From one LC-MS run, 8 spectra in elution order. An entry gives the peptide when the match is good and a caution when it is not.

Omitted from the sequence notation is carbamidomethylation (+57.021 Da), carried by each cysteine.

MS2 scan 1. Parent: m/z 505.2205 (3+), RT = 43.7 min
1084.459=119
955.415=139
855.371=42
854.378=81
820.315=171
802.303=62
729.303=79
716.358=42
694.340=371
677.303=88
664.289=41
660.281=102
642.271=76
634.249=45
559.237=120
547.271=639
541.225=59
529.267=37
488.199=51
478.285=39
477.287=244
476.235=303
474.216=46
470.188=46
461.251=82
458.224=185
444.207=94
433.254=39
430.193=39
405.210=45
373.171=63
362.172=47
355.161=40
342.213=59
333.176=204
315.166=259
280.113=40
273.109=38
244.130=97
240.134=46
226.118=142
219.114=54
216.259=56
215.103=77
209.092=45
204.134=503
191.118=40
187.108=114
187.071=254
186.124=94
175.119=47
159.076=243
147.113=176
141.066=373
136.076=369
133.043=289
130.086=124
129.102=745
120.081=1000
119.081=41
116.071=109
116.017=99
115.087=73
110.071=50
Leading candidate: ADDKETCFAE[Methyl]EGK (90%)
Calculated mass: 1512.6402 Da | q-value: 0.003 | Source protein: Albumin (ALB, P02768) | Taxon: Homo sapiens | Residues whose order the peaks leave open: A1-D2, D3-K4
Fragment matches:
1084.459=119 "y9"
955.415=139 "y8"
855.371=42 "unassigned"
854.378=81 "y7"
820.315=171 "b7"
802.303=62 "b7-H2O"
729.303=79 "unassigned"
716.358=42 "unassigned"
694.340=371 "y6"
677.303=88 "unassigned"
664.289=41 "y11^2+"
660.281=102 "b6"
642.271=76 "b6-H2O"
634.249=45 "unassigned"
559.237=120 "b5"
547.271=639 "y5"
541.225=59 "b5-H2O"
529.267=37 "unassigned"
488.199=51 "DDKE internal"
478.285=39 "unassigned"
477.287=244 "unassigned"
476.235=303 "y4"
474.216=46 "DKET internal"
470.188=46 "unassigned"
461.251=82 "unassigned"
458.224=185 "y4-H2O"
444.207=94 "unassigned"
433.254=39 "unassigned"
430.193=39 "b4"
405.210=45 "unassigned"
373.171=63 "DKE internal"
362.172=47 "FAE[Methyl] internal"
355.161=40 "DKE-H2O internal"
342.213=59 "unassigned"
333.176=204 "y3"
315.166=259 "y3-H2O"
280.113=40 "unassigned"
273.109=38 "E[Methyl]E internal"
244.130=97 "DK internal"
240.134=46 "unassigned"
226.118=142 "unassigned"
219.114=54 "FA internal"
216.259=56 "unassigned"
215.103=77 "AE[Methyl] internal"
209.092=45 "unassigned"
204.134=503 "y2"
191.118=40 "FA-CO internal"
187.108=114 "y2-NH3"
187.071=254 "b2"
186.124=94 "y2-H2O"
175.119=47 "unassigned"
159.076=243 "a2"
147.113=176 "y1"
141.066=373 "unassigned"
136.076=369 "unassigned"
133.043=289 "immonium C(cam)"
130.086=124 "y1-NH3"
129.102=745 "y1-H2O"
120.081=1000 "immonium F"
119.081=41 "unassigned"
116.071=109 "unassigned"
116.017=99 "unassigned"
115.087=73 "unassigned"
110.071=50 "unassigned"

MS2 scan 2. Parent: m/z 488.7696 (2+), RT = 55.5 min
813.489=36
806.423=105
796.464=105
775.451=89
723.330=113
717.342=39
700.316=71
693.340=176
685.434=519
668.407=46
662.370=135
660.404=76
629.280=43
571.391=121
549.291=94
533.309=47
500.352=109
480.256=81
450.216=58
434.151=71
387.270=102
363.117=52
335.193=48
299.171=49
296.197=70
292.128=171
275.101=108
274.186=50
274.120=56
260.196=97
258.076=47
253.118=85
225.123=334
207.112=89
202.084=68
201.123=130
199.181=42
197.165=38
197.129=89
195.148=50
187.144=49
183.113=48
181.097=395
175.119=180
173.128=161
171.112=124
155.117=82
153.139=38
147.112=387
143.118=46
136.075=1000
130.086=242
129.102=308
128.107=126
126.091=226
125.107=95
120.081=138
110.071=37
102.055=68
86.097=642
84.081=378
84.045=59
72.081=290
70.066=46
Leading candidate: [Acetyl]-KLCMAALK (70%); alternatively K[Acetyl]LCMAALK (20%)
Fragment matches for the first candidate:
813.489=36 "unassigned"
806.423=105 "y7"
796.464=105 "unassigned"
775.451=89 "unassigned"
723.330=113 "unassigned"
717.342=39 "b6"
700.316=71 "b6-NH3"
693.340=176 "y6"
685.434=519 "unassigned"
668.407=46 "unassigned"
662.370=135 "unassigned"
660.404=76 "unassigned"
629.280=43 "b5-NH3"
571.391=121 "unassigned"
549.291=94 "unassigned"
533.309=47 "y5"
500.352=109 "unassigned"
480.256=81 "precursor-NH3^2+"
450.216=58 "unassigned"
434.151=71 "CMAA internal"
387.270=102 "unassigned"
363.117=52 "CMA internal"
335.193=48 "unassigned"
299.171=49 "unassigned"
296.197=70 "unassigned"
292.128=171 "unassigned"
275.101=108 "unassigned"
274.186=50 "unassigned"
274.120=56 "MAA internal"
260.196=97 "y2"
258.076=47 "unassigned"
253.118=85 "unassigned"
225.123=334 "unassigned"
207.112=89 "unassigned"
202.084=68 "unassigned"
201.123=130 "unassigned"
199.181=42 "unassigned"
197.165=38 "unassigned"
197.129=89 "unassigned"
195.148=50 "unassigned"
187.144=49 "unassigned"
183.113=48 "unassigned"
181.097=395 "unassigned"
175.119=180 "unassigned"
173.128=161 "unassigned"
171.112=124 "b1"
155.117=82 "unassigned"
153.139=38 "unassigned"
147.112=387 "y1"
143.118=46 "a1"
136.075=1000 "unassigned"
130.086=242 "y1-NH3"
129.102=308 "y1-H2O"
128.107=126 "unassigned"
126.091=226 "unassigned"
125.107=95 "unassigned"
120.081=138 "unassigned"
110.071=37 "unassigned"
102.055=68 "unassigned"
86.097=642 "immonium L/I"
84.081=378 "immonium K-NH3"
84.045=59 "unassigned"
72.081=290 "unassigned"
70.066=46 "unassigned"

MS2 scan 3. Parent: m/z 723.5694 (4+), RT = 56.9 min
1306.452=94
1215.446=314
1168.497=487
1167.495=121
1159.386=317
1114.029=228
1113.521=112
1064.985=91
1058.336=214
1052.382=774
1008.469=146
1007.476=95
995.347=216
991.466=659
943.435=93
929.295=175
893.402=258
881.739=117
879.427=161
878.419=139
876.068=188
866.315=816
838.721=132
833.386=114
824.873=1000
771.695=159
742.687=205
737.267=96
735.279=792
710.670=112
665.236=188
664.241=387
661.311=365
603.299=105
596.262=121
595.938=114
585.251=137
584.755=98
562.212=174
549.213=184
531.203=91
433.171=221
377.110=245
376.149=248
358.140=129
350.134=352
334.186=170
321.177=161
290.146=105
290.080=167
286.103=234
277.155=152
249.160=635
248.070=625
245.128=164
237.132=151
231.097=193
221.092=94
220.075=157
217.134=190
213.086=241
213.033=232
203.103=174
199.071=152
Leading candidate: no confident match

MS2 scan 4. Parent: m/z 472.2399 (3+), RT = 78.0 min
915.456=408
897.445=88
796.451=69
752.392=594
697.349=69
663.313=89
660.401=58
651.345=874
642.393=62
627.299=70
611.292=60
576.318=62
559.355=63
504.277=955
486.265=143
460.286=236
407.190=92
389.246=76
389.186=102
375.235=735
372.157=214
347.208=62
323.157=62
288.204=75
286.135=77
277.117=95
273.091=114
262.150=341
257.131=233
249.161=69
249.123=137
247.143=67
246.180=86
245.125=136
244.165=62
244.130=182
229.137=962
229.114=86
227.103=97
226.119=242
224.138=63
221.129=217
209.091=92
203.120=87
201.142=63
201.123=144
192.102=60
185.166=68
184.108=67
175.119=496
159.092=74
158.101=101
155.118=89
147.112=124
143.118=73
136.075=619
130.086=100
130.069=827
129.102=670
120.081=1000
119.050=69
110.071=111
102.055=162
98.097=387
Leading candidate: [Delta:H(2)C(2)]-VMDKYTFELSR (90%)
Calculated mass: 1413.6962 Da | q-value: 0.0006 | Source protein: Vitamin D-binding protein (GC, P02774) | Taxon: Homo sapiens | Residues whose order the peaks leave open: V1-M2
Fragment matches:
915.456=408 "y7"
897.445=88 "y7-H2O"
796.451=69 "unassigned"
752.392=594 "y6"
697.349=69 "unassigned"
663.313=89 "b5"
660.401=58 "unassigned"
651.345=874 "y5"
642.393=62 "unassigned"
627.299=70 "unassigned"
611.292=60 "unassigned"
576.318=62 "unassigned"
559.355=63 "unassigned"
504.277=955 "y4"
486.265=143 "y4-H2O"
460.286=236 "unassigned"
407.190=92 "DKY internal"
389.246=76 "unassigned"
389.186=102 "unassigned"
375.235=735 "y3"
372.157=214 "b3"
347.208=62 "unassigned"
323.157=62 "b5-H2O^2+"
288.204=75 "unassigned"
286.135=77 "unassigned"
277.117=95 "FE internal"
273.091=114 "unassigned"
262.150=341 "y2"
257.131=233 "b2"
249.161=69 "unassigned"
249.123=137 "TF internal"
247.143=67 "unassigned"
246.180=86 "unassigned"
245.125=136 "y2-NH3"
244.165=62 "unassigned"
244.130=182 "y4-NH3^2+"
229.137=962 "a2"
229.114=86 "unassigned"
227.103=97 "unassigned"
226.119=242 "unassigned"
224.138=63 "unassigned"
221.129=217 "TF-CO internal"
209.091=92 "unassigned"
203.120=87 "unassigned"
201.142=63 "unassigned"
201.123=144 "LS internal"
192.102=60 "unassigned"
185.166=68 "unassigned"
184.108=67 "unassigned"
175.119=496 "y1"
159.092=74 "unassigned"
158.101=101 "unassigned"
155.118=89 "unassigned"
147.112=124 "unassigned"
143.118=73 "unassigned"
136.075=619 "immonium Y"
130.086=100 "unassigned"
130.069=827 "unassigned"
129.102=670 "unassigned"
120.081=1000 "immonium F"
119.050=69 "unassigned"
110.071=111 "unassigned"
102.055=162 "immonium E"
98.097=387 "a1"

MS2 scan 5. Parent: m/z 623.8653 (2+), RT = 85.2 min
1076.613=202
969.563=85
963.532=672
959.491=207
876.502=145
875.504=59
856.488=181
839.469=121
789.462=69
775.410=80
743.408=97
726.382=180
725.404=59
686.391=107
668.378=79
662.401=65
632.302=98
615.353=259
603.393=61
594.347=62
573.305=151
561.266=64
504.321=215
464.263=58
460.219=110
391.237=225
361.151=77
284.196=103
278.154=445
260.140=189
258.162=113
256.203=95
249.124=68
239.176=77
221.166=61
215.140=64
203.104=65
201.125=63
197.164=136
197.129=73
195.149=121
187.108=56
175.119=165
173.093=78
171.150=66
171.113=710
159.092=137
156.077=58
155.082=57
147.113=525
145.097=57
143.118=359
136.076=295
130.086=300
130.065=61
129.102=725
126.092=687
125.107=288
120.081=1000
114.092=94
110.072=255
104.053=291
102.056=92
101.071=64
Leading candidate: [Acetyl]-KLSSWVLLMK (90%)
Calculated mass: 1245.7155 Da | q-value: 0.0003 | Source protein: Alpha-1-antitrypsin (SERPINA1, P01009) | Taxon: Homo sapiens | Residues whose order the peaks leave open: none
Fragment matches:
1076.613=202 "y9"
969.563=85 "b8"
963.532=672 "y8"
959.491=207 "unassigned"
876.502=145 "y7"
875.504=59 "unassigned"
856.488=181 "b7"
839.469=121 "b7-NH3"
789.462=69 "y6"
775.410=80 "unassigned"
743.408=97 "b6"
726.382=180 "b6-NH3"
725.404=59 "b6-H2O"
686.391=107 "unassigned"
668.378=79 "unassigned"
662.401=65 "unassigned"
632.302=98 "unassigned"
615.353=259 "precursor-NH3^2+"
603.393=61 "y5"
594.347=62 "unassigned"
573.305=151 "unassigned"
561.266=64 "unassigned"
504.321=215 "y4"
464.263=58 "unassigned"
460.219=110 "SSWV internal"
391.237=225 "y3"
361.151=77 "SSW internal"
284.196=103 "b2"
278.154=445 "y2"
260.140=189 "y2-H2O"
258.162=113 "unassigned"
256.203=95 "a2"
249.124=68 "unassigned"
239.176=77 "unassigned"
221.166=61 "unassigned"
215.140=64 "unassigned"
203.104=65 "unassigned"
201.125=63 "LS internal"
197.164=136 "unassigned"
197.129=73 "unassigned"
195.149=121 "unassigned"
187.108=56 "unassigned"
175.119=165 "unassigned"
173.093=78 "unassigned"
171.150=66 "unassigned"
171.113=710 "b1"
159.092=137 "immonium W"
156.077=58 "unassigned"
155.082=57 "unassigned"
147.113=525 "y1"
145.097=57 "unassigned"
143.118=359 "a1"
136.076=295 "unassigned"
130.086=300 "y1-NH3"
130.065=61 "unassigned"
129.102=725 "y1-H2O"
126.092=687 "unassigned"
125.107=288 "unassigned"
120.081=1000 "unassigned"
114.092=94 "unassigned"
110.072=255 "unassigned"
104.053=291 "immonium M"
102.056=92 "unassigned"
101.071=64 "unassigned"

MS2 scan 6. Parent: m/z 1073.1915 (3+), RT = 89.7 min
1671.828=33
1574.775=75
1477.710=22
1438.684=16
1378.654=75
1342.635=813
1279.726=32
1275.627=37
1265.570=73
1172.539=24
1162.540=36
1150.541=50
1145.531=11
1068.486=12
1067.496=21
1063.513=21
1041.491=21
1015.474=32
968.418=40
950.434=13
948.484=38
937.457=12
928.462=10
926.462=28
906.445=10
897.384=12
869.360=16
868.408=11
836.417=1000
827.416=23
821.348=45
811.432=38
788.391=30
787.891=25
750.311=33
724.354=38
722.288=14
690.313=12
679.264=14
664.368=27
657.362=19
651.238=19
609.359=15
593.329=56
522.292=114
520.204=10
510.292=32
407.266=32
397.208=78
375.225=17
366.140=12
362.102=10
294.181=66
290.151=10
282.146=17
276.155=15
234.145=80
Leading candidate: MIELIM[Oxidation]NEIMDHGPPVNWEDIAGVEFAK via the M+3 peak (20%); alternatively MIELIMNEIM[Oxidation]DHGPPVNWEDIAGVEFAK via the M+3 peak (20%); alternatively M[Oxidation]IELIMNEIMDHGPPVNWEDIAGVEFAK via the M+3 peak (15%)
Fragment matches for the first candidate:
1671.828=33 "y15"
1574.775=75 "y14"
1477.710=22 "y13"
1438.684=16 "unassigned"
1378.654=75 "y12"
1342.635=813 "unassigned"
1279.726=32 "unassigned"
1275.627=37 "unassigned"
1265.570=73 "unassigned"
1172.539=24 "unassigned"
1162.540=36 "unassigned"
1150.541=50 "unassigned"
1145.531=11 "unassigned"
1068.486=12 "unassigned"
1067.496=21 "unassigned"
1063.513=21 "unassigned"
1041.491=21 "unassigned"
1015.474=32 "unassigned"
968.418=40 "unassigned"
950.434=13 "unassigned"
948.484=38 "unassigned"
937.457=12 "unassigned"
928.462=10 "unassigned"
926.462=28 "b8-CH4SO"
906.445=10 "unassigned"
897.384=12 "unassigned"
869.360=16 "unassigned"
868.408=11 "unassigned"
836.417=1000 "y15^2+"
827.416=23 "y15-H2O^2+"
821.348=45 "unassigned"
811.432=38 "unassigned"
788.391=30 "y14^2+ isotope"
787.891=25 "y14^2+"
750.311=33 "unassigned"
724.354=38 "unassigned"
722.288=14 "unassigned"
690.313=12 "unassigned"
679.264=14 "unassigned"
664.368=27 "unassigned"
657.362=19 "unassigned"
651.238=19 "unassigned"
609.359=15 "unassigned"
593.329=56 "y5"
522.292=114 "unassigned"
520.204=10 "unassigned"
510.292=32 "unassigned"
407.266=32 "unassigned"
397.208=78 "unassigned"
375.225=17 "unassigned"
366.140=12 "unassigned"
362.102=10 "unassigned"
294.181=66 "PPV internal"
290.151=10 "unassigned"
282.146=17 "unassigned"
276.155=15 "unassigned"
234.145=80 "unassigned"

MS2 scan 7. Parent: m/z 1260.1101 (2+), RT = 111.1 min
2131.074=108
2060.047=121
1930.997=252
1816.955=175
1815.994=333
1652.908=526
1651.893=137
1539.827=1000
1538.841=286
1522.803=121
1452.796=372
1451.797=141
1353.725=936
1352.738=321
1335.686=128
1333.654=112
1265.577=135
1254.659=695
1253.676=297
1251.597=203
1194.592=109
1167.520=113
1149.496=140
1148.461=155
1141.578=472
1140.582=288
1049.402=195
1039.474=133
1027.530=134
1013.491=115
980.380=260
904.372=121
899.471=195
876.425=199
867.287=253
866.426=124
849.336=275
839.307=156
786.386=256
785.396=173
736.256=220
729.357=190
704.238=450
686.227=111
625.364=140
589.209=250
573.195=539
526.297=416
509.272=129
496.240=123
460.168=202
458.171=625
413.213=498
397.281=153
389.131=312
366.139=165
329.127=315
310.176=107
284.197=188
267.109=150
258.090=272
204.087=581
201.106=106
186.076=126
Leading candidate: MPCAEDYLSVVLNQ[Deamidated]LCVLHEK (50%); alternatively MPCAEDYLSVVLN[Deamidated]QLCVLHEK (5%)
Fragment matches for the first candidate:
2131.074=108 "y18"
2060.047=121 "y17"
1930.997=252 "y16"
1816.955=175 "unassigned"
1815.994=333 "y15"
1652.908=526 "y14"
1651.893=137 "unassigned"
1539.827=1000 "y13"
1538.841=286 "unassigned"
1522.803=121 "y13-NH3"
1452.796=372 "y12"
1451.797=141 "unassigned"
1353.725=936 "y11"
1352.738=321 "unassigned"
1335.686=128 "y11-H2O"
1333.654=112 "unassigned"
1265.577=135 "b11"
1254.659=695 "y10"
1253.676=297 "unassigned"
1251.597=203 "precursor-NH3^2+"
1194.592=109 "y20^2+"
1167.520=113 "unassigned"
1149.496=140 "unassigned"
1148.461=155 "b10-H2O"
1141.578=472 "y9"
1140.582=288 "unassigned"
1049.402=195 "b9-H2O"
1039.474=133 "unassigned"
1027.530=134 "y8"
1013.491=115 "unassigned"
980.380=260 "b8"
904.372=121 "unassigned"
899.471=195 "y15-H2O^2+"
876.425=199 "unassigned"
867.287=253 "b7"
866.426=124 "unassigned"
849.336=275 "unassigned"
839.307=156 "a7"
786.386=256 "unassigned"
785.396=173 "y6"
736.256=220 "unassigned"
729.357=190 "unassigned"
704.238=450 "b6"
686.227=111 "b6-H2O"
625.364=140 "y5"
589.209=250 "b5"
573.195=539 "PCAED internal"
526.297=416 "y4"
509.272=129 "y4-NH3"
496.240=123 "unassigned"
460.168=202 "b4"
458.171=625 "PCAE internal"
413.213=498 "y3"
397.281=153 "unassigned"
389.131=312 "b3"
366.139=165 "unassigned"
329.127=315 "PCA internal"
310.176=107 "unassigned"
284.197=188 "unassigned"
267.109=150 "HE internal"
258.090=272 "PC internal"
204.087=581 "unassigned"
201.106=106 "a2"
186.076=126 "unassigned"

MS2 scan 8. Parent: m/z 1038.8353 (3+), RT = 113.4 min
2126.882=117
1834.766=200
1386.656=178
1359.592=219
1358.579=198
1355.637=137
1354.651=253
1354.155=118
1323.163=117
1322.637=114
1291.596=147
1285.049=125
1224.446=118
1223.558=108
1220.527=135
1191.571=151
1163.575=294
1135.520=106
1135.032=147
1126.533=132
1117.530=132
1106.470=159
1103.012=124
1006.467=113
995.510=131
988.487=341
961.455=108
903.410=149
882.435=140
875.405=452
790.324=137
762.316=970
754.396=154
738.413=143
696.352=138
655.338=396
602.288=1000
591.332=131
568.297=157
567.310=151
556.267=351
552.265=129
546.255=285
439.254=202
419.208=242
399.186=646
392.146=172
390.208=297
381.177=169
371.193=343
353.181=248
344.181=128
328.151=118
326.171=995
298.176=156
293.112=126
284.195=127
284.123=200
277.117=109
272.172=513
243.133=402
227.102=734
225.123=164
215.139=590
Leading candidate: ELTPEVLQEWLDELEEM[Dioxidation]MLVVHM[Oxidation]PR (20%); alternatively ELTPEVLQEWLDELEEMM[Dioxidation]LVVHM[Oxidation]PR (15%)
Fragment matches for the first candidate:
2126.882=117 "unassigned"
1834.766=200 "unassigned"
1386.656=178 "unassigned"
1359.592=219 "unassigned"
1358.579=198 "unassigned"
1355.637=137 "y11-CH4SO"
1354.651=253 "unassigned"
1354.155=118 "unassigned"
1323.163=117 "unassigned"
1322.637=114 "unassigned"
1291.596=147 "unassigned"
1285.049=125 "unassigned"
1224.446=118 "unassigned"
1223.558=108 "y19^2+"
1220.527=135 "unassigned"
1191.571=151 "y19-CH4SO^2+"
1163.575=294 "unassigned"
1135.520=106 "unassigned"
1135.032=147 "unassigned"
1126.533=132 "unassigned"
1117.530=132 "unassigned"
1106.470=159 "unassigned"
1103.012=124 "y17^2+"
1006.467=113 "unassigned"
995.510=131 "unassigned"
988.487=341 "unassigned"
961.455=108 "unassigned"
903.410=149 "unassigned"
882.435=140 "unassigned"
875.405=452 "unassigned"
790.324=137 "unassigned"
762.316=970 "unassigned"
754.396=154 "y6"
738.413=143 "unassigned"
696.352=138 "PEVLQE internal"
655.338=396 "y5"
602.288=1000 "unassigned"
591.332=131 "y5-CH4SO"
568.297=157 "unassigned"
567.310=151 "PEVLQ internal"
556.267=351 "y4"
552.265=129 "b5-H2O"
546.255=285 "unassigned"
439.254=202 "PEVL internal"
419.208=242 "y3"
399.186=646 "unassigned"
392.146=172 "unassigned"
390.208=297 "unassigned"
381.177=169 "unassigned"
371.193=343 "LQE internal"
353.181=248 "LQE-H2O internal"
344.181=128 "b3"
328.151=118 "TPE internal"
326.171=995 "b3-H2O"
298.176=156 "unassigned"
293.112=126 "unassigned"
284.195=127 "unassigned"
284.123=200 "unassigned"
277.117=109 "unassigned"
272.172=513 "y2"
243.133=402 "b2"
227.102=734 "unassigned"
225.123=164 "b2-H2O"
215.139=590 "a2"

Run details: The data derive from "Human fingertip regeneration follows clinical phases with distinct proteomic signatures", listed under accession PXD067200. Organism of origin: Homo sapiens. Human fingertip amputations were treated with a silicone finger cap with a reservoir from which wound fluid was collected at regular intervals during regeneration. Wound fluid proteomes were profiled by gel-based LC-MS/MS to characterize four clinically defined regeneration phases (coagulation, hypergranulation, proliferation, epithelialization). Each wound fluid sample was separated on a gel and cut into several regions that were measured separately. Sample conditions: material: wound fluid; clinical group: fingertip amputation wound; treatment: silicone finger cap. Proteins were cut into peptides with trypsin. Recorded on Q Exactive HF.